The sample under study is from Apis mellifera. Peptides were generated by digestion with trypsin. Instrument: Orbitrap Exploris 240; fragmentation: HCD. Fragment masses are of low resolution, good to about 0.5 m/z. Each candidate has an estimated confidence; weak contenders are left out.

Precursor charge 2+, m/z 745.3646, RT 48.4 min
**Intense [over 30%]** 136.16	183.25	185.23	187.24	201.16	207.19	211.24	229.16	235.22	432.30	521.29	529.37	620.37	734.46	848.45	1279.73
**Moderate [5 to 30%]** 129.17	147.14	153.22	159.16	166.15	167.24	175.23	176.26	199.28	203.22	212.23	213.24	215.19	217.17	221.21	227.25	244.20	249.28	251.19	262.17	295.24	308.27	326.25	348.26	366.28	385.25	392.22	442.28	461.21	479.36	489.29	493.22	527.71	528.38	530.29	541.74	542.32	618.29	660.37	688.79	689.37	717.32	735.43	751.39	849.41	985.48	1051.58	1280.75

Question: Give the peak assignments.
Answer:
295.24,y2 +LY
432.30,y3 +H
529.37,y4 +P
660.37,y5 +M
1051.58,y8 +YEV
1279.73,y10 +PM
211.24,b2 +LP
308.27,b3 +P
183.25,a2
136.16,imm. Y
530.29,y4+i
1280.75,y10+i

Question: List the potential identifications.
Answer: LPPMYEVMPHLY (99%)

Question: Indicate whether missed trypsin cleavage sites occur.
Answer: No missed sites.

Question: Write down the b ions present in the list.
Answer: b2 and b3.

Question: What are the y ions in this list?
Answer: y2, y3, y4, y5, y8 and y10.

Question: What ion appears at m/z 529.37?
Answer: m/z 529.37: y4, the last 4 residues (PHLY), charge 1+.